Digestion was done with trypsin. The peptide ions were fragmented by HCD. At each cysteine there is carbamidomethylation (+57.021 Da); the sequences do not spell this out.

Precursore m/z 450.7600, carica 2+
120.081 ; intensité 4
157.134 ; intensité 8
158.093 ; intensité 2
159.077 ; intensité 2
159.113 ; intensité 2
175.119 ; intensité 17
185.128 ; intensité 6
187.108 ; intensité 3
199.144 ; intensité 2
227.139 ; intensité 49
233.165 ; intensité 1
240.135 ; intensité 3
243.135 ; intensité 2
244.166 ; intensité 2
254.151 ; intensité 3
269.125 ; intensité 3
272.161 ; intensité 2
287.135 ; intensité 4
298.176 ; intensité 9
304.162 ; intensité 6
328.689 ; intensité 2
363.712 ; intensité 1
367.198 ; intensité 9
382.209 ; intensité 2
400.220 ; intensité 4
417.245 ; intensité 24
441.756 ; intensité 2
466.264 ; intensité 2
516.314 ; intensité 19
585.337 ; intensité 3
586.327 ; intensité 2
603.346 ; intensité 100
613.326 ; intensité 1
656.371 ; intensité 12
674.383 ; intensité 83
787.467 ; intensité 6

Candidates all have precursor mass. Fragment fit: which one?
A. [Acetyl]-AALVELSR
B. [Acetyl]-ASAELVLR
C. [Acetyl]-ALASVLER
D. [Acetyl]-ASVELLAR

C.

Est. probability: 99%
Fragment assignments:
  157.134 internal-LA-CO
  158.093 y1-NH3+
  159.077 internal-AS
  159.113 internal-SV-CO
  175.119 y1+
  185.128 internal-LA
  187.108 internal-SV
  199.144 a2+
  227.139 b2+
  243.135 internal-LE
  254.151 internal-LAS-H2O
  272.161 internal-LAS
  287.135 y2-NH3+
  298.176 b3+
  304.162 y2+
  328.689 y6-H2O++
  367.198 b4-H2O+
  400.220 y3-NH3+
  417.245 y3+
  441.756 prec-H2O++
  466.264 b5-H2O+
  516.314 y4+
  585.337 y5-H2O+
  603.346 y5+
  656.371 y6-H2O+
  674.383 y6+
  787.467 y7+